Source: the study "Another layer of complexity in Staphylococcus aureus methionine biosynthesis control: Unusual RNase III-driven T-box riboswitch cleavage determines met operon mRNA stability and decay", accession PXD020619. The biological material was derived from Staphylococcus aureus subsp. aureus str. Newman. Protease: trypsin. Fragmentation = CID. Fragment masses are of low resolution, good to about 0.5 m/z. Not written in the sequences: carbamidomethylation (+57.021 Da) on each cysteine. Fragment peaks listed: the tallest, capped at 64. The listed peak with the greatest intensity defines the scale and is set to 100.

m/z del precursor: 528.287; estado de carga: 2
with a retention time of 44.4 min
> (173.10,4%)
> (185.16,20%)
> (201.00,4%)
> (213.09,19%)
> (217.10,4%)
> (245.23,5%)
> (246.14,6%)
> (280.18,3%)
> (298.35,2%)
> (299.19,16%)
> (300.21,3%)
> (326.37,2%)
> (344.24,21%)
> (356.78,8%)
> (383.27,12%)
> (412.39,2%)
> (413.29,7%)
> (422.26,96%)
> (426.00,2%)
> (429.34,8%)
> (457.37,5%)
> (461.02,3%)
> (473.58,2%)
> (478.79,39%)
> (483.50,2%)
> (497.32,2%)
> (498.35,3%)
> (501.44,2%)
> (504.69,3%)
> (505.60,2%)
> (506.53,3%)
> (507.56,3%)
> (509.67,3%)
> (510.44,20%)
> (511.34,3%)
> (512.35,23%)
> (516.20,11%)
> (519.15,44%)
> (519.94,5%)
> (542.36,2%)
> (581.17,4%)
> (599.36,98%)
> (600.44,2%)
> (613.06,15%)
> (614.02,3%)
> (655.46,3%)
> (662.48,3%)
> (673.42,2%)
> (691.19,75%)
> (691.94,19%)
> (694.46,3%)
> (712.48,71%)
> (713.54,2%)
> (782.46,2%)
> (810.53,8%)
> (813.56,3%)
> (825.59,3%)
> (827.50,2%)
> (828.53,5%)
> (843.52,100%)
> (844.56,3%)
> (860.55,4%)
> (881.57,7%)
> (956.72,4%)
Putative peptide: VLMLSEHAR (prob. 0.99)
Theoretical neutral mass: 1054.5593 Da
Bond coverage: 8 of 8
Measured neutral mass: 1054.559 Da
Order not shown by the fragments: none
Labelled peaks: 185.16 [a2], 213.09 [b2], 246.14 [y2], 344.24 [b3], 356.78 [y6++], 383.27 [y3], 422.26 [y7++], 429.34 [a4], 457.37 [b4], 478.79 [y8++], 512.35 [y4], 519.15 [parent-H2O++], 599.36 [y5], 600.44 [y5 isotope], 655.46 [b6-H2O], 673.42 [b6], 694.46 [y6-H2O], 712.48 [y6], 713.54 [y6 isotope], 782.46 [a7], 810.53 [b7], 843.52 [y7], 844.56 [y7 isotope], 881.57 [b8]